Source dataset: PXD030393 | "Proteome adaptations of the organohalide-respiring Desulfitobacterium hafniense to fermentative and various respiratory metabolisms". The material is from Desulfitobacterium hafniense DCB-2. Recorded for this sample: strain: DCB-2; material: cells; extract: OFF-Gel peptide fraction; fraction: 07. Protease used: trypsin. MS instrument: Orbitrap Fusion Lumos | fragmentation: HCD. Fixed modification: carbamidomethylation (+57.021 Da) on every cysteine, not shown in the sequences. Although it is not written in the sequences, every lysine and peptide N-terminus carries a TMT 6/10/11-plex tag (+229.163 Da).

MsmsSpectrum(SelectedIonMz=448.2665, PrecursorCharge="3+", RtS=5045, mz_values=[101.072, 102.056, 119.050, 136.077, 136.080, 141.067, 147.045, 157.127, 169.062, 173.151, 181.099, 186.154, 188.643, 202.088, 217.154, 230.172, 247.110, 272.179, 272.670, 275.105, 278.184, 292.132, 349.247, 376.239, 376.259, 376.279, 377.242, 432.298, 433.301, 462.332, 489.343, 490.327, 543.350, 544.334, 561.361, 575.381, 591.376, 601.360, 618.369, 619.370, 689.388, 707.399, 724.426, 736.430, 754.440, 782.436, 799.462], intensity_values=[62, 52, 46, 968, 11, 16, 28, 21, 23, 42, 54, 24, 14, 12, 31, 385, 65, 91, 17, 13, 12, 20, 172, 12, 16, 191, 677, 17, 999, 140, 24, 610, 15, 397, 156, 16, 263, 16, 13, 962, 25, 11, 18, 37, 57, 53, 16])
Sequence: FLEYQGK, probability 0.99
Modifications: only the fixed ones
Formula: C58[13C]8H101N11[15N]2O16
Theoretical neutral mass: 1341.7698 Da
Intensity explained: 91%
Backbone bonds with an ion: 6 of 6
Source protein: Succinate--CoA ligase (ADP-forming) (Dhaf_3089, B8G051)
Residues: 4-10
Species: Desulfitobacterium hafniense
Measured neutral mass: 1341.778 Da
Peaks accounted for:
  433.301 y2+
  136.077 imm Y
  619.370 b3+
  377.242 b1+
  490.327 b2+
  544.334 y3-NH3+
  230.172 tag ion
  591.376 a3+
  376.279 y1+
  349.247 a1+
  561.361 y3+
  462.332 a2+
  101.072 imm Q
  754.440 a4+
  782.436 b4+
  102.056 imm E
  217.154 y2++
  292.132 int. YQ
  724.426 y4+
  272.670 y3-NH3++
  601.360 b3-H2O+
  543.350 y3-H2O+
  188.643 y1++
  707.399 y4-NH3+